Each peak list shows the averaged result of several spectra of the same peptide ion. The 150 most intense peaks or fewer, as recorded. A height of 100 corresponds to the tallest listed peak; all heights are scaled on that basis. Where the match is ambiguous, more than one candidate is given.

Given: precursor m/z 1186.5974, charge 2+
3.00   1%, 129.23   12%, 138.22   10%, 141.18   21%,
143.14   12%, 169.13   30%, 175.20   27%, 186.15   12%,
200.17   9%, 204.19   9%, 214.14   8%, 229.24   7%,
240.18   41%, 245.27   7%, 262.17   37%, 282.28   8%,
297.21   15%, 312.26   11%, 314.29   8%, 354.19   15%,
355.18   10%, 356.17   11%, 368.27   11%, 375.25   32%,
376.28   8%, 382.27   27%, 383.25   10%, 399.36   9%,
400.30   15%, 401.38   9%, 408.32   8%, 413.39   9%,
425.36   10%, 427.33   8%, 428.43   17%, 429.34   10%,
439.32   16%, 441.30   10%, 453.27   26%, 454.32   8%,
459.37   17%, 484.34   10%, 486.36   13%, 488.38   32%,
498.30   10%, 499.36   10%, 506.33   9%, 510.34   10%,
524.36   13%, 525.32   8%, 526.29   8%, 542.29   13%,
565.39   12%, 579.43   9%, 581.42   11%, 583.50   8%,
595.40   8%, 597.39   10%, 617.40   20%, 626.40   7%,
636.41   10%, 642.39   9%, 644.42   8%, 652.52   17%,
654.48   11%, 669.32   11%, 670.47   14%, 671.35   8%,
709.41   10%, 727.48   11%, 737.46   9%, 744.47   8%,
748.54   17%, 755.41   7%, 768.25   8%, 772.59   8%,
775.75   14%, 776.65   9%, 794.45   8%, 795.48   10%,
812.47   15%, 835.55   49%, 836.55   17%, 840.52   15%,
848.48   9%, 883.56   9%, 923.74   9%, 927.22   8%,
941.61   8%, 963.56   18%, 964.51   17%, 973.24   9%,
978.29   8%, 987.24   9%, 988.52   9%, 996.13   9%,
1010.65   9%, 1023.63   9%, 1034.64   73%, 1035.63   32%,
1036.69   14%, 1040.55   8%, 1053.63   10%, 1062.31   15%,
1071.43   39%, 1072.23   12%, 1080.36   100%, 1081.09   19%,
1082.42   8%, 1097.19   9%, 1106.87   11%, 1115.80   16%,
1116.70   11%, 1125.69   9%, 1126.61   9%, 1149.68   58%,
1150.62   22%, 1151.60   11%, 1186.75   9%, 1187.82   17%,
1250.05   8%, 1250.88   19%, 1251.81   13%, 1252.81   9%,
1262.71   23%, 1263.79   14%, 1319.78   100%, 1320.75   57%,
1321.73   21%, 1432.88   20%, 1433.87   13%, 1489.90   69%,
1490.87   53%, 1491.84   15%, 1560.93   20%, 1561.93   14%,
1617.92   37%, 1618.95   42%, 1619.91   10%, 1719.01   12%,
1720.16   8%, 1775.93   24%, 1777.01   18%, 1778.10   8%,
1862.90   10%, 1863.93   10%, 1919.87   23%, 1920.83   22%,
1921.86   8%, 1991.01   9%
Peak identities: 143.14 = b2, 175.20 = y1, 186.15 = a3, 214.14 = b3, 245.27 = y2-NH3, 262.17 = y2, 354.19 = a5, 375.25 = y3, 376.28 = y3 isotope, 382.27 = b5, 425.36 = a6, 453.27 = b6, 454.32 = b6 isotope, 488.38 = y4, 510.34 = b7, 579.43 = b8-H2O, 597.39 = b8, 617.40 = y5, 626.40 = a9, 636.41 = b9-H2O, 654.48 = b9, 727.48 = a10, 737.46 = b10-H2O, 748.54 = y6, 755.41 = b10, 794.45 = b11-H2O, 812.47 = b11, 835.55 = y7, 836.55 = y7 isotope, 883.56 = b12, 963.56 = y8, 996.13 = y21²⁺, 1034.64 = y9, 1035.63 = y9 isotope, 1053.63 = b14, 1080.36 = y23²⁺, 1115.80 = y24²⁺, 1149.68 = y10, 1150.62 = y10 isotope, 1262.71 = y11, 1263.79 = y11 isotope, 1319.78 = y12, 1320.75 = y12 isotope, 1432.88 = y13, 1433.87 = y13 isotope, 1489.90 = y14, 1490.87 = y14 isotope, 1560.93 = y15, 1561.93 = y15 isotope, 1617.92 = y16, 1618.95 = y16 isotope, 1719.01 = y17, 1720.16 = y17 isotope, 1775.93 = y18, 1777.01 = y18 isotope, 1862.90 = y19, 1863.93 = y19 isotope, 1919.87 = y20, 1920.83 = y20 isotope, 1991.01 = y21
First choice: AAAPAAGSGTGAGLGLDAQSMEIISR
Confidence in the match: secure, 99%
Chemical formula: C98H166N30O36S; Theoretical neutral mass: 2371.1802 Da; Share of listed intensity explained: 57%; Stretches of unproven order: P4-A5

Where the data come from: The sample was obtained from Zea mays. Ions fragmented via HCD. Fragment masses are of low resolution, good to about 0.5 m/z.